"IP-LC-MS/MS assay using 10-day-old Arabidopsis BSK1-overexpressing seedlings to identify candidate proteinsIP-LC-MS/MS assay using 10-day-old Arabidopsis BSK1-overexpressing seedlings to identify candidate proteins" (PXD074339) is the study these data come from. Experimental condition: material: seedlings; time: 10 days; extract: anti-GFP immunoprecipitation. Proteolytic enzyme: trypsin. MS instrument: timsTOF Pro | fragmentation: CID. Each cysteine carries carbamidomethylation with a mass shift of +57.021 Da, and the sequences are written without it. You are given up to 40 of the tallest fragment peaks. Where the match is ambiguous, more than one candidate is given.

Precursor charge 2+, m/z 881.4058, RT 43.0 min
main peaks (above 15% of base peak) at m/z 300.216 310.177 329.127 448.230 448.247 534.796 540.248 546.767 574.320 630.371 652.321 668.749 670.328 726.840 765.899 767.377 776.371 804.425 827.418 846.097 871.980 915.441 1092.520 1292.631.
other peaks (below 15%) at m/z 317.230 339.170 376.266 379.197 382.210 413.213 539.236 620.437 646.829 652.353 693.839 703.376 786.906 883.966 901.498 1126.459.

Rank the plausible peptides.
1. [Gln->pyro-Glu]-QVVCSICQTEQEVAK (confidence 99%)

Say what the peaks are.
310.177 b(3)
539.236 b(5)-H2O
546.767 y(9)^2
574.320 y(5)
646.829 y(11)^2
652.321 b(6)-H2O
670.328 b(6)
703.376 y(6)
726.840 y(12)^2
767.377 y(13)-H2O^2
776.371 y(13)^2
804.425 y(7)
915.441 y(8)-NH3
1092.520 y(9)
1292.631 y(11)

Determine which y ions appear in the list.
y5, y6, y7, y9, y11, y12 and y13.

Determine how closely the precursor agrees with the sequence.
Against the calculated m/z of 881.4109, the error is -5.8 ppm.

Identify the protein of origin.
Zinc finger (C3HC4-type RING finger) family protein (At3g62970, F4IZL5), residues 82 to 96 (other genes whose proteins hold it: 5).